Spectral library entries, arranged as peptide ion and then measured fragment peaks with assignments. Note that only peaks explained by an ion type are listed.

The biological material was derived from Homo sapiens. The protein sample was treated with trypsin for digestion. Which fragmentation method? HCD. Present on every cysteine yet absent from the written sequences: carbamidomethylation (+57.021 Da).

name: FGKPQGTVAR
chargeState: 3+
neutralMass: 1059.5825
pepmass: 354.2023
peaks:
- [120.08, 999, "F immonium"]
- [158.09, 29, "y1-NH3"]
- [175.12, 174, "y1"]
- [186.12, 107, "int(GK)"]
- [226.12, 57, "int(PQ)"]
- [246.16, 61, "y2"]
- [287.14, 18, "int(QGT)"]
- [345.23, 69, "y3"]
- [356.19, 94, "y7-NH3++"]
- [364.71, 362, "y7++"]
- [446.27, 29, "y4"]
- [448.26, 18, "y9-H2O++"]
- [457.26, 107, "y9++"]
- [503.29, 152, "y5"]
- [631.36, 75, "y6"]
- [728.41, 225, "y7"]
Assignment confidence: 0.99

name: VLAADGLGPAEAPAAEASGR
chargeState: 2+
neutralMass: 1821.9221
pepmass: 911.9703
peaks:
- [185.17, 62, "a2"]
- [213.16, 99, "b2"]
- [284.20, 133, "b3"]
- [355.24, 48, "b4"]
- [357.18, 62, "int(ADGL)"]
- [390.21, 48, "y4"]
- [499.29, 66, "a6"]
- [509.27, 48, "b6-H2O"]
- [519.25, 46, "y5"]
- [527.28, 144, "b6"]
- [563.78, 68, "y12++"]
- [612.37, 68, "a7"]
- [640.37, 70, "b7"]
- [758.38, 339, "y8"]
- [829.42, 237, "y9"]
- [902.97, 69, "precursor-H2O++"]
- [958.46, 89, "y10"]
- [1126.55, 711, "y12"]
- [1183.57, 999, "y13"]
- [1353.67, 119, "y15"]
- [1468.70, 101, "y16"]
Assignment confidence: 0.99

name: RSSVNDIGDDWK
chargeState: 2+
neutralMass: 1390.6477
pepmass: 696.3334
peaks:
- [129.10, 150, "y1-H2O"]
- [130.09, 152, "y1-NH3"]
- [147.11, 375, "y1"]
- [159.09, 300, "W immonium"]
- [315.18, 34, "y2-H2O"]
- [316.17, 89, "y2-NH3"]
- [333.19, 699, "y2"]
- [448.22, 153, "y3"]
- [544.28, 39, "b5"]
- [563.25, 40, "y4"]
- [620.27, 128, "y5"]
- [659.31, 474, "b6"]
- [687.33, 110, "precursor-H2O++"]
- [687.82, 150, "precursor-NH3++"]
- [733.35, 170, "y6"]
- [772.40, 137, "b7"]
- [829.42, 48, "b8"]
- [944.45, 254, "b9"]
- [1042.45, 63, "b10-NH3"]
- [1059.47, 999, "b10"]
- [1245.55, 196, "b11"]
Assignment confidence: 0.99

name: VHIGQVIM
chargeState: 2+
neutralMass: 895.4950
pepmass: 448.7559
peaks:
- [104.05, 111, "M immonium"]
- [150.06, 778, "y1"]
- [237.13, 167, "b2"]
- [263.14, 139, "y2"]
- [350.22, 195, "b3"]
- [535.30, 748, "b5"]
- [606.37, 186, "a6"]
- [634.37, 999, "b6"]
- [747.45, 156, "b7"]
Assignment confidence: 0.95

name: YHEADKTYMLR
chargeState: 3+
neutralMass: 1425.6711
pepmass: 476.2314
peaks:
- [104.05, 196, "M immonium"]
- [110.07, 307, "H immonium"]
- [136.08, 851, "Y immonium"]
- [175.12, 999, "y1"]
- [271.18, 223, "y2-NH3"]
- [273.13, 237, "a2"]
- [288.20, 311, "y2"]
- [301.13, 709, "b2"]
- [419.24, 560, "y3"]
- [421.88, 337, "y10+++"]
- [430.17, 224, "b3"]
- [554.78, 299, "y9-H2O++"]
- [582.31, 865, "y4"]
- [616.24, 298, "b5"]
- [683.36, 438, "y5"]
Assignment confidence: 0.99